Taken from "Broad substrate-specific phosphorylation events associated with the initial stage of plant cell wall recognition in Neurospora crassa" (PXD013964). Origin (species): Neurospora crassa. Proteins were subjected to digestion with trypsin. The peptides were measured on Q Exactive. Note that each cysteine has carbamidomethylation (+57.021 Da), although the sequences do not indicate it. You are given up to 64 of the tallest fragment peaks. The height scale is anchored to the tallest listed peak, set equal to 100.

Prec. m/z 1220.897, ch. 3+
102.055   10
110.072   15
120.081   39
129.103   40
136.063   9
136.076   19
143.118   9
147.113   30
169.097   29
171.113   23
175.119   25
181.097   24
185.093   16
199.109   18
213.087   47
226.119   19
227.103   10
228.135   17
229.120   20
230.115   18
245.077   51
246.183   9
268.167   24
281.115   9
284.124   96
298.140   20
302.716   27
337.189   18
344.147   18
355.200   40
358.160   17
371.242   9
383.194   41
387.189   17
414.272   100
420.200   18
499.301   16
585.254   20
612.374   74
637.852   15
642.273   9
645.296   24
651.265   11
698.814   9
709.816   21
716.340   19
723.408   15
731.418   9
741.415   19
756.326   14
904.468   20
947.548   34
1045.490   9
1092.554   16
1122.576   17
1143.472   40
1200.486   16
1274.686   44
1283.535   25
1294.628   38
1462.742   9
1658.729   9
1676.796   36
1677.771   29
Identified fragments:
E immonium	102.055
y1-18	129.103
Y immonium	136.076
y1	147.113
a2	213.087
internal VAG	228.135
y2	246.183
internal PAV	268.167
internal PDA	284.124
internal DEV	344.147
internal IDE	358.160
internal VPDA	383.194
internal GTID	387.189
y4	414.272
internal PDAVSD	585.254
y6	612.374
b11-18(2+)	642.273
b11(2+)	651.265
b12-18(2+)	698.814
b13-98(2+)	716.340
y7-18	723.408
y7	741.415
b13-18(2+)	756.326
y8	904.468
b9-98	1045.490
y10	1092.554
b9	1143.472
b10	1200.486
b11-18	1283.535
y12	1294.628
y16	1676.796
Candidate peptides:
- (-17.03)-QEPT(+79.97)PERELGTIDEVAGVPDAVSDSTYEPTPAVK: 90%
PTMs: cyclisation to pyroglutamate on the N-terminus and phosphorylation on T4 | Molecular formula: C155H243N38O62P | Matched intensity: 56% | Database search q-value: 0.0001 | From protein: Uncharacterized protein (NCU00332, Q7RZN2) | Position in protein: 481-514 | Neutral mass: 3659.669 Da